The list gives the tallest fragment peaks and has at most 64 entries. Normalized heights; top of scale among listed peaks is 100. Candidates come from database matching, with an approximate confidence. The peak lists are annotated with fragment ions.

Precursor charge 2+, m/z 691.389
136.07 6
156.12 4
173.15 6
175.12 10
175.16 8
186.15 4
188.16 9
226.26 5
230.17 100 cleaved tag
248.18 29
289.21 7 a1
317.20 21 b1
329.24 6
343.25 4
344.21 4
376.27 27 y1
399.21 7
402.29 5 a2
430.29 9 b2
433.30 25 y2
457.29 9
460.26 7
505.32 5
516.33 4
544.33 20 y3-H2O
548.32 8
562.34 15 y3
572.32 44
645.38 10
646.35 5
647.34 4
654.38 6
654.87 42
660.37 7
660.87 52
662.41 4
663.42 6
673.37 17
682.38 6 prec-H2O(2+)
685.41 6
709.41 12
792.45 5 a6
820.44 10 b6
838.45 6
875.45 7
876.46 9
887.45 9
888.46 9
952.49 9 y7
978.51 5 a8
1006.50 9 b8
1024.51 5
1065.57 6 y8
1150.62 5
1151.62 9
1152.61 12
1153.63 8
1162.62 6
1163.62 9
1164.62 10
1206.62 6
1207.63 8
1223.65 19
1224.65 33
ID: [TMT6plex]-SIMTSAEGK[TMT6plex]
Assignment confidence: 0.95
Other contenders: none in contention
Mods: a TMT 6/10/11-plex tag on the N-terminus and a TMT 6/10/11-plex tag on K9; Intensity explained: 35%; Bonds covered: 5 of 8; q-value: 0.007; Protein match: Centlein (CNTLN, Q9NXG0); Position in protein: 496-504; Protein's organism: Homo sapiens

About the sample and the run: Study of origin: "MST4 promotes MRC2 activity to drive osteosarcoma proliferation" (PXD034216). The analysed material came from Homo sapiens. Experimental condition: strain: SaOS-2; material: osteosarcoma cells; tmt mix: MST4 overexpression and empty vector control, three replicates each. The digesting enzyme was trypsin. Acquisition details: instrument Orbitrap Fusion, fragmentation HCD.